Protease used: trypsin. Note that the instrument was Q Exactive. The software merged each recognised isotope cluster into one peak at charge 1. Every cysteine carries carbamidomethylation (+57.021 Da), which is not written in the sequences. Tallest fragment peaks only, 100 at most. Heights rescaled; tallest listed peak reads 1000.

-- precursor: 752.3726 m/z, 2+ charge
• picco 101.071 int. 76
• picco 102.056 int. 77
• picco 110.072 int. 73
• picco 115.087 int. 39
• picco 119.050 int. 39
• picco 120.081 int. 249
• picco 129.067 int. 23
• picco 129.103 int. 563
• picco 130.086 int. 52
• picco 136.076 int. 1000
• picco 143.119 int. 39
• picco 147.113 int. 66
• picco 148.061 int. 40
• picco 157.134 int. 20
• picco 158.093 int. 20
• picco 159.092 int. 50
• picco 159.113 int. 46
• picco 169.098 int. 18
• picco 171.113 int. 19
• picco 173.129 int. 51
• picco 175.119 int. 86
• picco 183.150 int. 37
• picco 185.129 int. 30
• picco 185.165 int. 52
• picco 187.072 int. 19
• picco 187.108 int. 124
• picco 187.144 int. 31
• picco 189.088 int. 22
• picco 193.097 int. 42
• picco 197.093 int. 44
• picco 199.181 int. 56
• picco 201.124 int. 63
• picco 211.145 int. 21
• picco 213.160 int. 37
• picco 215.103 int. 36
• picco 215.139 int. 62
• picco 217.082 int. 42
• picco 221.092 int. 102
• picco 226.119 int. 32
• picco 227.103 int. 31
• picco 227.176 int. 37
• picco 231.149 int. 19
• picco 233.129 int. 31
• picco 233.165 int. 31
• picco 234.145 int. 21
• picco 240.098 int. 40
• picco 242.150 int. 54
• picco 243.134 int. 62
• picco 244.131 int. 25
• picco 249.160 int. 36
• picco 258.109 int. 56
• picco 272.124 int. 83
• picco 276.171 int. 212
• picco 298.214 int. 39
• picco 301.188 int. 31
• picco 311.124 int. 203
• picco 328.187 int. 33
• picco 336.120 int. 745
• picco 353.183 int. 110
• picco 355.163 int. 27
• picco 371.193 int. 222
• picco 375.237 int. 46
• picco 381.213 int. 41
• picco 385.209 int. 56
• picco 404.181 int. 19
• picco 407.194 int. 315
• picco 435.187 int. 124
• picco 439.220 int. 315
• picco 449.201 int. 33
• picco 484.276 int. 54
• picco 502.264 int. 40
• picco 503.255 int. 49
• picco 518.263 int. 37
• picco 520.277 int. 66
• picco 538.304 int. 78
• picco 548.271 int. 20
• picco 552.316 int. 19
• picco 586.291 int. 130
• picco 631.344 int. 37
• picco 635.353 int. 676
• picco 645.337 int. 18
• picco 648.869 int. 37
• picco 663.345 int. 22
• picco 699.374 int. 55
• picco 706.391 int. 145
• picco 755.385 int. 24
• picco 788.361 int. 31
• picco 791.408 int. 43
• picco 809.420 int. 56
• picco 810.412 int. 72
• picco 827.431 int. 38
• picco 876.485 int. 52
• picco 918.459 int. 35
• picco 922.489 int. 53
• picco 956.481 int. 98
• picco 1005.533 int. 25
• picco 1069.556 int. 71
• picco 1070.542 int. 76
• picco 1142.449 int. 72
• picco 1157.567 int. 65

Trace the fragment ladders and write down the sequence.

Charge 2+ and m/z 752.3726 put the neutral mass of the precursor at 1502.731 Da.

y ladder, read from the C-terminal end, beginning with water plus a proton (19.018):
y1 148.061: +129.043 = E
y2 311.124: +163.063 = Y
y3 439.220: +128.096 = K
y4 586.291: +147.071 = F
y5 699.374: +113.083 = L/I
y6 827.431: +128.057 = Q
y7 956.481: +129.050 = E
y8 1069.556: +113.075 = L/I
Delta mass, final y ion to intact peptide (MH+): 434.18 = unidentified residues

b-ion series, N-terminus onward, starting at 1.007 (a proton):
b2 221.092: +220.085 = a gap consistent with G + Y
b3 336.120: +115.028 = D
b4 435.187: +99.067 = V
b5 548.271: +113.084 = L/I
b 918.459: +370.188 = unidentified residues

From these steps alone: <gap 220.085>DVLEQLFKYE. Each L may be isoleucine.

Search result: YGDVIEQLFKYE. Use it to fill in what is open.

- YG: calculated 220.085, observed 220.085
The whole peptide comes to 1502.729 Da, against 1502.731 measured.

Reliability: confident
Explained peaks: immonium Q = 101.07, immonium E = 102.06, immonium F = 120.08, immonium Y = 136.08, y1 = 148.06, a2 = 193.10, b2 = 221.09, int GDV = 272.12, y2 = 311.12, int DVI = 328.19, b3 = 336.12, int IEQ-H2O = 353.18, int IEQ = 371.19, int GDVI = 385.21, a4 = 407.19, b4 = 435.19, y3 = 439.22, int IEQL = 484.28, int EQLF = 518.26, a5 = 520.28, b5 = 548.27, int LFKY = 552.32, y4 = 586.29, y5 = 699.37, y6-H2O = 809.42, y6-NH3 = 810.41, y6 = 827.43, b8 = 918.46, y7 = 956.48, y8 = 1069.56